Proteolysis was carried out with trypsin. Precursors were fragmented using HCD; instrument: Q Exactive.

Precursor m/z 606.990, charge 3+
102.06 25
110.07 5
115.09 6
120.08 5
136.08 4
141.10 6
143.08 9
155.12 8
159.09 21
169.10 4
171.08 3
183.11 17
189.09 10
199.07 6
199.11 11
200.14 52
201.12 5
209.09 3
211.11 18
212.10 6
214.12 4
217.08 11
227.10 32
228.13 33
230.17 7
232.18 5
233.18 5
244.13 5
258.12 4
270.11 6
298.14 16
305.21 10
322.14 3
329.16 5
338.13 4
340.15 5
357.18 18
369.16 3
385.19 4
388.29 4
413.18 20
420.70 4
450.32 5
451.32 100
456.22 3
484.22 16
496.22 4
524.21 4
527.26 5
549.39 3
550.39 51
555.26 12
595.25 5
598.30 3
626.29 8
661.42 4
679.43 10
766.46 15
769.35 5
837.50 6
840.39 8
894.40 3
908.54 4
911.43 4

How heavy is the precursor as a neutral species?
Take the m/z, subtract 1.00728, multiply what remains by 3, and you get 1817.948 Da.

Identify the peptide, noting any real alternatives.
1) NLEPEWAAAASEVK[TMTpro] (confidence 99%)

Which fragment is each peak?
102.06 -> imm(E), 115.09 -> int(AA-CO), 143.08 -> int(AA), 159.09 -> imm(W), 189.09 -> int(SE-CO), 199.07 -> int(SE-H2O), 199.11 -> int(EP-CO), 200.14 -> a2, 209.09 -> int(EP-H2O), 211.11 -> b2-NH3, 214.12 -> int(AAA), 217.08 -> int(SE), 227.10 -> int(EP), 228.13 -> b2, 258.12 -> int(WA), 305.21 -> cleaved tag, 329.16 -> int(WAA), 340.15 -> b3-NH3, 357.18 -> b3, 413.18 -> int(PEW), 451.32 -> y1, 484.22 -> int(PEWA), 550.39 -> y2, 555.26 -> int(PEWAA), 626.29 -> int(PEWAAA), 661.42 -> y3-H2O, 679.43 -> y3, 766.46 -> y4, 769.35 -> b6, 837.50 -> y5, 840.39 -> b7, 894.40 -> b8-NH3, 908.54 -> y6, 911.43 -> b8